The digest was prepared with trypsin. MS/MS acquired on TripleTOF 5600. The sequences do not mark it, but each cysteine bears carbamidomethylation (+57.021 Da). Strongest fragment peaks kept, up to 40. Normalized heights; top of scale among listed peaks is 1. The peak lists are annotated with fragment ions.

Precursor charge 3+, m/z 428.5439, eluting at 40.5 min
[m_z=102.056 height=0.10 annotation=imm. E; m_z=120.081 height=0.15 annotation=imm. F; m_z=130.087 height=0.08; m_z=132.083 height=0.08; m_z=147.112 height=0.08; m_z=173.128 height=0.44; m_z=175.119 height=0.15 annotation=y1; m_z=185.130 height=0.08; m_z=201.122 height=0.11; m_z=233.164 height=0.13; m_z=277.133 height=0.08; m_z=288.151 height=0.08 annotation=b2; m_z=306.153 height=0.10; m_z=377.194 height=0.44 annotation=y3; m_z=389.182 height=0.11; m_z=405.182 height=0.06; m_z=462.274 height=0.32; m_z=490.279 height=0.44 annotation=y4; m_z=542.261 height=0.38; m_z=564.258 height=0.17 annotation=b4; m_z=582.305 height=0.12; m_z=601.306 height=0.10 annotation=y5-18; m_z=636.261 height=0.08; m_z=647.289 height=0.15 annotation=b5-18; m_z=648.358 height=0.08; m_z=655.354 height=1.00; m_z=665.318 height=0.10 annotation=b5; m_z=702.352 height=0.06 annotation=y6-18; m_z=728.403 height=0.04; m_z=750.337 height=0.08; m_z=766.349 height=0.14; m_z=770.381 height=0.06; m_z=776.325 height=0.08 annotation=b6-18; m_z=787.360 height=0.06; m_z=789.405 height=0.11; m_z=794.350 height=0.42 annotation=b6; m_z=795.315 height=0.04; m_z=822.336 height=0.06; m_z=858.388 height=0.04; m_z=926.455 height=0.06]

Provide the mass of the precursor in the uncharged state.
1282.610 Da, i.e. (m/z − 1.00728) × 3.

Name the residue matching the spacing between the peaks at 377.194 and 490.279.
Gap: 113.085 | Match: leucine or isoleucine (L/I) | Residue mass: 113.084

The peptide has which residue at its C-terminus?
Arginine (R).

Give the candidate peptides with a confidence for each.
MRFETELAMR, confident

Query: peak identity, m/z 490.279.
m/z 490.279 is identified as y4, representing the last 4 residues (LAMR), charge 1+.

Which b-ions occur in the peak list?
b2, b4, b5 and b6.